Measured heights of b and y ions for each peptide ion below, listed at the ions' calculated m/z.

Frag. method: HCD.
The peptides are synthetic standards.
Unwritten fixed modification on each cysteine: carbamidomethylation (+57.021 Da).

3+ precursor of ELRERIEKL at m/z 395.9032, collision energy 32
- 132.1019;370 y1
- 243.1339;20 b2
- 260.1969;50 y2
- 342.6930;260 b5++
- 399.2350;230 b3
- 463.7563;1000 b7++
- 527.8038;880 b8++
- 684.3787;40 b5
- 797.4628;20 b6
- 926.5054;30 b7

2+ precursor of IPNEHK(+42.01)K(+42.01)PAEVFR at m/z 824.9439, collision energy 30
- 175.1190;30 y1
- 322.1874;30 y2
- 325.1870;20 b3
- 421.2558;70 y3
- 550.2984;30 y4
- 591.2885;80 b5
- 598.3328;180 y9++
- 662.8541;30 y10++
- 718.3882;450 y6
- 719.8755;190 y11++
- 761.3940;130 b6
- 768.4019;1000 y12++
- 888.4938;340 y7
- 931.4996;170 b7
- 1058.5994;280 y8
- 1195.6582;130 y9
- 1324.7008;60 y10
- 1438.7438;80 y11

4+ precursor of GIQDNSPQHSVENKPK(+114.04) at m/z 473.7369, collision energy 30
- 171.1128;460 b2
- 261.1557;130 y1
- 299.1714;110 b3
- 358.2085;990 y2
- 426.5581;120 y10+++
- 455.5688;60 y11+++
- 486.3035;140 y3
- 526.7778;400 y8++
- 544.5972;110 b15+++
- 590.8071;40 y9++
- 600.3464;270 y4
- 639.3335;1000 y10++
- 682.8495;510 y11++
- 729.3890;410 y5
- 739.8710;180 y12++
- 797.3844;140 y13++
- 828.4574;180 y6
- 915.4894;230 y7
- 1052.5483;90 y8

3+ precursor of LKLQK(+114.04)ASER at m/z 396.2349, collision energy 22
- 175.1190;40 y1
- 242.1863;160 b2
- 304.1616;60 y2
- 352.6879;510 y5++
- 355.2704;60 b3
- 363.2371;180 b5++
- 391.1936;550 y3
- 398.7556;80 b6++
- 416.7172;60 y6++
- 462.2307;630 y4
- 473.2592;550 y7++
- 483.3289;100 b4
- 537.3067;1000 y8++
- 704.3686;120 y5
- 725.4669;20 b5
- 832.4272;20 y6

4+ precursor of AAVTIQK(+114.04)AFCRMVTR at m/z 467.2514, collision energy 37
- 143.0815;300 b2
- 175.1190;420 y1
- 242.1499;100 b3
- 276.1666;60 y2
- 343.1976;80 b4
- 375.2350;60 y3
- 411.7073;80 y6++
- 449.2613;30 b8++
- 485.2415;230 y7++
- 506.2755;90 y4
- 520.7601;520 y8++
- 641.8290;500 y9++
- 705.8583;1000 y10++
- 762.4003;510 y11++
- 812.9241;550 y12++